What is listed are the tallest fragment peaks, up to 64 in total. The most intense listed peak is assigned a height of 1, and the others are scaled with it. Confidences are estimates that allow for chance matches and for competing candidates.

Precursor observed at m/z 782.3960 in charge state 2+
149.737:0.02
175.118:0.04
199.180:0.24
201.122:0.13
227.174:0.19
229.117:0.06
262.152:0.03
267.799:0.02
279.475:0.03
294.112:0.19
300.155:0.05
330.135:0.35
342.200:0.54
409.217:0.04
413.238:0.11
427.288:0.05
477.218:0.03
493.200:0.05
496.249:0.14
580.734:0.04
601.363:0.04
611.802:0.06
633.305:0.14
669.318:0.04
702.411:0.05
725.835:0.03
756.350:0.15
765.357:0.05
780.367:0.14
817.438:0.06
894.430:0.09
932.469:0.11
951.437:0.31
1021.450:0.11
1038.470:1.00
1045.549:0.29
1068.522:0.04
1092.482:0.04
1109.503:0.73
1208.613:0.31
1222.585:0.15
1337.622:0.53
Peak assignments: 175.118: y1, 199.180: a2, 201.122: int LD-CO, 227.174: b2, 229.117: int LD, 262.152: y2, 300.155: int DLA, 342.200: b3, 409.217: y3, 413.238: int LDLA, 496.249: y4, 611.802: y11++, 633.305: y5, 669.318: y12++, 780.367: y6, 894.430: y7, 951.437: y8, 1021.450: y9-NH3, 1038.470: y9, 1068.522: b10, 1092.482: y10-NH3, 1109.503: y10, 1222.585: y11, 1337.622: y12
Best candidate: LLDLASGNFHSFSR
Chance of being right: 99%
Mods: none; Molecular formula: C70H106N20O21; Matched intensity: 73%; Bonds covered: 12 of 13; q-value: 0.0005; Source protein: Alpha,alpha-trehalose-phosphate synthase [UDP-forming] 5 (TPS5, O23617); Protein's organism: Arabidopsis thaliana

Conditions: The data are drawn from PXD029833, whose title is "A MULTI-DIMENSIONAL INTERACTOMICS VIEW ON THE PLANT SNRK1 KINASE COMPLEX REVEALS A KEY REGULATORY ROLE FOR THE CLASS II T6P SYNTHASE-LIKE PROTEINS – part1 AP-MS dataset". This sample is of Arabidopsis thaliana origin. The study maps the protein interaction landscape of the plant SnRK1 kinase complex in Arabidopsis. This part holds affinity purification–mass spectrometry runs of GSrhino-tagged SnRK1 subunits and interactors, expressed in cell cultures or seedlings, with some experiments using DSP cross-linking or digitonin. GSrhino tag affinity purification on IgG magnetic beads from total protein extracts (some with DSP cross-linking or digitonin, or TAP), on-bead or in-solution Trypsin/Lys-C digestion, label-free LC-MS/MS on LTQ Orbitrap Velos or Q Exactive. Protease used: trypsin.